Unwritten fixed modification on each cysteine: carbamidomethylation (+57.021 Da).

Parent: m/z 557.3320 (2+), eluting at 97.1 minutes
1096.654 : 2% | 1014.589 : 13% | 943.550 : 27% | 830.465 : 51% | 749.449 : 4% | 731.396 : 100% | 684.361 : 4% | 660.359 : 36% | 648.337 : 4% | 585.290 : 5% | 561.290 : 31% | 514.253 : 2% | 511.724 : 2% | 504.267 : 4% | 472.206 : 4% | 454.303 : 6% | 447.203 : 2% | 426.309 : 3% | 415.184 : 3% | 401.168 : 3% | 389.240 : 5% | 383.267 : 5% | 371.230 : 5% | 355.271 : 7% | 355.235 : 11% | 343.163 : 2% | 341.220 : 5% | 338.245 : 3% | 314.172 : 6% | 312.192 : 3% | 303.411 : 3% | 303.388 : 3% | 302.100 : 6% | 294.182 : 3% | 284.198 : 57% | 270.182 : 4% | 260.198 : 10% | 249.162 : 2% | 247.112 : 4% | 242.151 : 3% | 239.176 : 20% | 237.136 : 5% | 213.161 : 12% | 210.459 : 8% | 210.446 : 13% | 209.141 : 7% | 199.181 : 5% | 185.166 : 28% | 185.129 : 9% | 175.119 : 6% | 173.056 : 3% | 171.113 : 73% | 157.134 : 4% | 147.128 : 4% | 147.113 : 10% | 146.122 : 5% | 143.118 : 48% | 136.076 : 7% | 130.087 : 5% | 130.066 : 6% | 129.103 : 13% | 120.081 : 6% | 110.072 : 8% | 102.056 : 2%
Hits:
  VALVAVGDELK, 99%
PTMs: none; Formula: C50H88N12O16; Precursor mass error: +4.8 ppm; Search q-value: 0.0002; Observed mass: 1112.649 Da; Residues whose order the peaks leave open: none
Peak assignments: [(102.056, "immonium E"), (129.103, "y1-18"), (130.087, "y1-17"), (143.118, "a2"), (147.113, "y1"), (157.134, "AL-28 internal"), (171.113, "b2"), (173.056, "GD internal"), (185.129, "AL internal"), (185.166, "LV-28 internal"), (213.161, "LV internal"), (260.198, "y2"), (270.182, "VAV internal"), (284.198, "b3"), (302.100, "GDE internal"), (343.163, "AVGD internal"), (355.235, "ALVA internal"), (355.271, "a4"), (371.230, "y3-18"), (383.267, "b4"), (389.240, "y3"), (401.168, "VGDE internal"), (415.184, "GDEL internal"), (426.309, "a5"), (454.303, "b5"), (504.267, "y4"), (561.290, "y5"), (660.359, "y6"), (731.396, "y7"), (830.465, "y8"), (943.550, "y9"), (1014.589, "y10")]

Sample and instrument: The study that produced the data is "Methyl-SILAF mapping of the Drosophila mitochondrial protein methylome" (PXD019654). Organism of origin: Drosophila melanogaster. Peptides were generated by digestion with trypsin. The data were collected using HCD fragmentation.